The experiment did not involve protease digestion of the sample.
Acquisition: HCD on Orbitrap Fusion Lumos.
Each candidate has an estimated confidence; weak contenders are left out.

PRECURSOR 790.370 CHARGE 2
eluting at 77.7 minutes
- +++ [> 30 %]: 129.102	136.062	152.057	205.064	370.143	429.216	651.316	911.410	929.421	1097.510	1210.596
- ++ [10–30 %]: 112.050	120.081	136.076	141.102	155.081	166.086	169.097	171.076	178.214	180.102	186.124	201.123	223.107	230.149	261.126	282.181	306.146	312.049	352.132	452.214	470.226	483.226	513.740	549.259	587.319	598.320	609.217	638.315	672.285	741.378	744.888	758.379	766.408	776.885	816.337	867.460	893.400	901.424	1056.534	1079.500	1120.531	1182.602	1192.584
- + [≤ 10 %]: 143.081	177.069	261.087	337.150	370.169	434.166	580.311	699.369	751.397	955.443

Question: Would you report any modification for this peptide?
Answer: Yes. Present: oxidation on M13.

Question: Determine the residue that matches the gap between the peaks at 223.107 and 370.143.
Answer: Difference 147.036, in line with methionine (M) with oxidation (residue mass 147.035).

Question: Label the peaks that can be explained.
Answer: 166.086: y(1) +F; 223.107: y(2) +G; 370.143: y(3) +M[Oxidation]; 483.226: y(4) +I; 651.316: y(6) +PA; 1120.531: y(11); 672.285: b(6); 816.337: b(8) +GS; 929.421: b(9) +L; 513.740: b(10)++ +P; 1097.510: b(11) +A; 549.259: b(11)++; 1210.596: b(12) +I; 306.146: y(3)-CH4SO; 352.132: y(3)-H2O; 587.319: y(6)-CH4SO; 1056.534: y(11)-CH4SO; 911.410: b(9)-H2O; 1079.500: b(11)-H2O; 1192.584: b(12)-H2O; 901.424: a(9); 1182.602: a(12); 141.102: internal PA-CO; 169.097: internal PA; 177.069: internal M[Oxidation]G-CO; 201.123: internal SL; 205.064: internal M[Oxidation]G; 230.149: internal TK; 261.126: internal IM[Oxidation]; 282.181: internal LPA; 429.216: internal PAIM[Oxidation]; 470.226: internal PDGSL; 120.081: Imm-F

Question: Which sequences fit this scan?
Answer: DDTKPDGSLPAIM[Oxidation]GF, secure